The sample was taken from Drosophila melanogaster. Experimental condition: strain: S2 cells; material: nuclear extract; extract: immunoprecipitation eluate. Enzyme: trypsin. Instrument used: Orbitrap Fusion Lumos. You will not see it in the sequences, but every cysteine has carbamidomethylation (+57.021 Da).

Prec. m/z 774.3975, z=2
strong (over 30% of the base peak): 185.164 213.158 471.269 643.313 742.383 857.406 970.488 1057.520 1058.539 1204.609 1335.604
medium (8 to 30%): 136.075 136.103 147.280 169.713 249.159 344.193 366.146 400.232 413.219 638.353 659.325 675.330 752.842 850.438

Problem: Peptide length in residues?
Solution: The peptide is 14 residues long.

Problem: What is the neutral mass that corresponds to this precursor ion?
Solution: The calculation (m/z − 1.00728) × 2 returns 1546.780 Da.

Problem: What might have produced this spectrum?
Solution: LVMFSIDVGDAPQR
Est. probability: 99%

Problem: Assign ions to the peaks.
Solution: 185.164 (a(2)) | 213.158 (b(2)) | 366.146 (int MFS) | 400.232 (y(3)) | 471.269 (y(4)) | 643.313 (y(6)) | 659.325 (y(12)-H2O^2) | 742.383 (y(7)) | 857.406 (y(8)) | 970.488 (y(9)) | 1057.520 (y(10)) | 1204.609 (y(11))